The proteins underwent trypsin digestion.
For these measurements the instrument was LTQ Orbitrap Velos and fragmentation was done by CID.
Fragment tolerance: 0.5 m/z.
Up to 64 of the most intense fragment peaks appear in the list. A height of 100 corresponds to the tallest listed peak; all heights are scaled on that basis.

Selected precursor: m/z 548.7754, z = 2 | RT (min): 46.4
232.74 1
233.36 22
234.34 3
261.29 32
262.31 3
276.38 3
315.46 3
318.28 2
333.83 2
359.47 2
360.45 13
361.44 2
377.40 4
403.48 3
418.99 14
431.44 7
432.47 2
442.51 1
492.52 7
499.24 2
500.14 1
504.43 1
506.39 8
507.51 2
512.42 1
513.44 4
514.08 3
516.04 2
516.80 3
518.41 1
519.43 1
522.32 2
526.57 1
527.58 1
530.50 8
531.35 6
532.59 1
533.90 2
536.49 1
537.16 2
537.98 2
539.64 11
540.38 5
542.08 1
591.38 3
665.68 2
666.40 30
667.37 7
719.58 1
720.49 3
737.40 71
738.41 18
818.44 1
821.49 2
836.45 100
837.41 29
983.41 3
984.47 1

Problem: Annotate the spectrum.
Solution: 836.45 (y7), 737.40 (y6), 261.29 (b2), 666.40 (y5), 837.41 (y7 M+1), 233.36 (a2), 738.41 (y6 M+1), 418.99 (y7^2), 360.45 (b3), 539.64 (precursor-H2O^2), 506.39 (y4), 492.52 (y8^2), 667.37 (y5 M+1), 431.44 (b4), 377.40 (y3), 276.38 (y2), 403.48 (a4), 720.49 (b6), 591.38 (b5), 361.44 (b3 M+1), 821.49 (b7), 507.51 (y4 M+1), 432.47 (b4 M+1)

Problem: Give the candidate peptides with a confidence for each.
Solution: LFVAC(+57.02)ETTR
Conf.: 0.99

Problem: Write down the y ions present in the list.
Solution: y2, y3, y4, y5, y6, y7 and y8.

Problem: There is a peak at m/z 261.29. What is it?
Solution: m/z 261.29 is b2: the first 2 residues (LF), charge 1+.

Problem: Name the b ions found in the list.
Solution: b2, b3, b4, b5, b6 and b7.